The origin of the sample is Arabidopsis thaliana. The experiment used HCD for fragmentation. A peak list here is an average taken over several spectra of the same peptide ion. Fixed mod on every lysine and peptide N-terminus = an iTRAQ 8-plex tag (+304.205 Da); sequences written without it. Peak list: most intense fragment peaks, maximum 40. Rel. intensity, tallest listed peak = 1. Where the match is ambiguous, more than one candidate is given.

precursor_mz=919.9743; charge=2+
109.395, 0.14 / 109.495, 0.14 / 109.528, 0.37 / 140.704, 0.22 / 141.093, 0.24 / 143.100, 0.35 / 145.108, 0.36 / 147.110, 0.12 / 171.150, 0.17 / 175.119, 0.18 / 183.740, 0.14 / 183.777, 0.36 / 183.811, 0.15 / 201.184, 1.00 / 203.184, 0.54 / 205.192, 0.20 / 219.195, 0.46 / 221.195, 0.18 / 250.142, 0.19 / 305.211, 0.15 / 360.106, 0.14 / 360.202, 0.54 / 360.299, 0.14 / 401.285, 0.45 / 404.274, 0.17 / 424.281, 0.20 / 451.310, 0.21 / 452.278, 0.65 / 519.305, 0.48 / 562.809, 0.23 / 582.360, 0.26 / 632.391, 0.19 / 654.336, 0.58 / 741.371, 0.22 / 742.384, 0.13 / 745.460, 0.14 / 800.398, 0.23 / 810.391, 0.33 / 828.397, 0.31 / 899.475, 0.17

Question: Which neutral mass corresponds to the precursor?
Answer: Multiplying (m/z − 1.00728) by 2 gives a neutral mass of 1837.934 Da.

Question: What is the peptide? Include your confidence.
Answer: FSDSSVQSDMK (prob. 99%)

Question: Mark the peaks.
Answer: 305.211 [whole tag], 424.281 [a1], 451.310 [y1], 452.278 [b1], 582.360 [y2], 654.336 [b3], 741.371 [b4], 742.384 [b4 M+1], 800.398 [a5], 810.391 [b5-H2O], 828.397 [b5]